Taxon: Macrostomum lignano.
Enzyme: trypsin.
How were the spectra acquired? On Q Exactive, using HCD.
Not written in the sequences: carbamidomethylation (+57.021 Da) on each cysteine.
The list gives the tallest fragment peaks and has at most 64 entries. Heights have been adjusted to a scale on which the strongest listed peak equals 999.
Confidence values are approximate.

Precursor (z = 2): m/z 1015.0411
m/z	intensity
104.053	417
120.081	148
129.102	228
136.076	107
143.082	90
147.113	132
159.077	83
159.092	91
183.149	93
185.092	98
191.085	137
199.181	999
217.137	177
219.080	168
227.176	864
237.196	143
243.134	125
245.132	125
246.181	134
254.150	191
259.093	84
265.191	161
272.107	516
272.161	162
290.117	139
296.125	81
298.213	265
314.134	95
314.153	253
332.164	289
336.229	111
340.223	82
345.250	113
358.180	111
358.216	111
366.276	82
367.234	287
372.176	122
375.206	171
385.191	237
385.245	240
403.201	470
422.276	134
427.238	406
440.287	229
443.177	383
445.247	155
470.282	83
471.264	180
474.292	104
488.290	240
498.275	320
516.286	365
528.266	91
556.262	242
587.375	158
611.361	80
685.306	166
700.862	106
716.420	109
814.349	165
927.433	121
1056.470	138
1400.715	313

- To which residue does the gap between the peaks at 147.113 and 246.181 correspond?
  Between the peaks lies a gap of 99.068, matching valine (V), for which the residue mass is 99.068.

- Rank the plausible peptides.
  LLASMLPSEEIEELEVVK, probability 0.99

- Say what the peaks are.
  104.053	M immonium
129.102	y1-H2O
147.113	y1
199.181	a2
227.176	b2
246.181	y2
254.150	int(LAS-H2O)
272.107	int(ASM-H2O)
272.161	int(LAS)
290.117	int(ASM)
296.125	int(PSE-H2O)
298.213	b3
314.134	int(PSE)
314.153	int(SML-H2O)
332.164	int(SML)
345.250	y3
367.234	b4-H2O
372.176	int(EEI)
385.245	b4
403.201	int(LASM)
443.177	int(PSEE)
474.292	y4
488.290	a5
498.275	b5-H2O
516.286	b5
556.262	int(PSEEI)
587.375	y5
611.361	b6-H2O
685.306	int(PSEEIE)
700.862	y12²⁺
716.420	y6
1400.715	y12